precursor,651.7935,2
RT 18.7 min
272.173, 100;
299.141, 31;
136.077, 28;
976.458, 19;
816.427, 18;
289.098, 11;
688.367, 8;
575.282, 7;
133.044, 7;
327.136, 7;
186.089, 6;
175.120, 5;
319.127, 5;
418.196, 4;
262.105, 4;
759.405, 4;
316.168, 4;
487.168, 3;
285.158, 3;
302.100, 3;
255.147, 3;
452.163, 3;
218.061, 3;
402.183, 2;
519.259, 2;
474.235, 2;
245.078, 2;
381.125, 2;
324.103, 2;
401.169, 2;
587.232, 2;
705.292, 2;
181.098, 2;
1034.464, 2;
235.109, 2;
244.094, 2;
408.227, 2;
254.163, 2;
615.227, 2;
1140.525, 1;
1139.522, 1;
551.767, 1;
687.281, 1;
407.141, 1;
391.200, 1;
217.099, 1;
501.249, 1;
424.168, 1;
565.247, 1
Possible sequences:
1) YYC[Carbamidomethyl]GALTSDPR (prob. 99%)
PTMs: carbamidomethylation on C3 | Chemical formula: C56H83N15O19S | Calculated mass: 1301.5710 Da | Mass error: +1.1 ppm | Bond coverage: 9 of 10 | Source protein: Uncharacterized protein (KsCSTR_32730, Q1Q4L1) | Position in protein: 32-42 | Taxon: Kuenenia stuttgartiensis | Specificity: one end was not made by the enzyme | Order not shown by the fragments: S8-D9
Peak annotations:
y1 175.120
y2 272.173
y4 474.235
y5 575.282
y6 688.367
y7 759.405
y8 816.427
y9 976.458
y10 1139.522
b2 327.136
b3 487.168
b5 615.227
y2-H2O 254.163
y2-NH3 255.147
a2 299.141
a5 587.232
int C[Carbamidomethyl]G 218.061
int C[Carbamidomethyl]GA 289.098
int YC[Carbamidomethyl] 324.103
int YC[Carbamidomethyl]G 381.125
int TSDP 401.169
int C[Carbamidomethyl]GAL 402.183
int YC[Carbamidomethyl]GA 452.163
immonium C(cam) 133.044
immonium Y 136.077
y10 M+1 1140.525

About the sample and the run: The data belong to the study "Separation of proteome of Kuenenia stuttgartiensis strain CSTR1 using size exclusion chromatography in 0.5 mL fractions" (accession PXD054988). The sample is from Candidatus Kuenenia stuttgartensis. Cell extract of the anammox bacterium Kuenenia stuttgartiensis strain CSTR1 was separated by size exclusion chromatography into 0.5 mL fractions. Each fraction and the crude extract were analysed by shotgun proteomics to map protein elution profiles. The sample: run type: fraction series; strain: CSTR1; material: cell extract; extract: size exclusion fraction F3 (0.5 mL); fraction: F3. Protease used: trypsin. The instrument in this experiment was Orbitrap Fusion; ions were fragmented by HCD.